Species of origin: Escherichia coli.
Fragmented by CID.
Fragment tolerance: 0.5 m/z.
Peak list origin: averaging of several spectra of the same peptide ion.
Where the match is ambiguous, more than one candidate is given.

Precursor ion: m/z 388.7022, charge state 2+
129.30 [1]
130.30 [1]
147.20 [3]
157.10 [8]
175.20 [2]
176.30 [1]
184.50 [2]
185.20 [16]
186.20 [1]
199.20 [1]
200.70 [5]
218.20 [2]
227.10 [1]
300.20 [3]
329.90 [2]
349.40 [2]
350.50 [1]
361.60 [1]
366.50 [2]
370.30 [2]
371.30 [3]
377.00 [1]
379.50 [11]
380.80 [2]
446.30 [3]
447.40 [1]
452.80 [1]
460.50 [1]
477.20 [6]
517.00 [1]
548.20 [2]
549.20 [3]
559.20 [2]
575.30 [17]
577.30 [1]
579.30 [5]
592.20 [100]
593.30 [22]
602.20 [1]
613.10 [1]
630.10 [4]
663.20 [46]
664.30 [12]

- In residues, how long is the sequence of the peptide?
  Length: 7 residues.

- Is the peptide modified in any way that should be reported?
  Negative.

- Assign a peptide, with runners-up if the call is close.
  IADQMAK
Probability correct: 99%

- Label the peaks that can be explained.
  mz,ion
592.20,y5
663.20,y6
593.30,y5 isotope
575.30,y5-NH3
185.20,b2
664.30,y6 isotope
379.50,precursor-H2O^2+
157.10,a2
477.20,y4
630.10,b6
300.20,b3
147.20,y1
218.20,y2
349.40,y3

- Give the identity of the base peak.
  m/z 592.20: y5, the last 5 residues (DQMAK), charge 1+.

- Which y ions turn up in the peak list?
  y1, y2, y3, y4, y5 and y6.

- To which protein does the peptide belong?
  Dipeptidyl carboxypeptidase (dcp, P24171), residues 286 to 292.

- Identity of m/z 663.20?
  The identity of the m/z 663.20 peak is y6: the last 6 residues (ADQMAK), charge 1+.